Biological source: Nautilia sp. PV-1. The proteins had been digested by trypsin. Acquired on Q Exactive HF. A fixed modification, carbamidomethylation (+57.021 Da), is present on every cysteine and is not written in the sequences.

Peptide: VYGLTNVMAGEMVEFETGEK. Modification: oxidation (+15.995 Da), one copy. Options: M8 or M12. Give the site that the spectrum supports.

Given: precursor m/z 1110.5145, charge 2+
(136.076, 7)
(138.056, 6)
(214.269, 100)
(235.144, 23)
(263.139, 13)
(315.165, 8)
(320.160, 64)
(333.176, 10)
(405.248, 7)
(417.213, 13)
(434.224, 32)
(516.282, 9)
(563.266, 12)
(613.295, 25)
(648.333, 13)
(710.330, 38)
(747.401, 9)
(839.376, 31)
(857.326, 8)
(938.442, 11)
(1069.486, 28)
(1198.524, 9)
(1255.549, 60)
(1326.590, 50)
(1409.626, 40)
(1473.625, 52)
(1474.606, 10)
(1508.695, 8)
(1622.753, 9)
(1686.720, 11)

The observation of y9 at 1069.486, y11 at 1255.549 and y12 at 1326.590 is consistent with M8 and inconsistent with M12. The answer is M8, corresponding to VYGLTNVM(ox)AGEMVEFETGEK.

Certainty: 99%
Peak identities: y3 (333.176); y4 (434.224); y5 (563.266); y6 (710.330); y7 (839.376); y8 (938.442); y9 (1069.486); y10 (1198.524); y11 (1255.549); y12 (1326.590); y13 (1473.625); y15 (1686.720); b2 (263.139); b3 (320.160); b6 (648.333); b7 (747.401); y3-18 (315.165); y13-64 (1409.626); y14-64 (1508.695); b5-18 (516.282); a2 (235.144); immonium Y (136.076)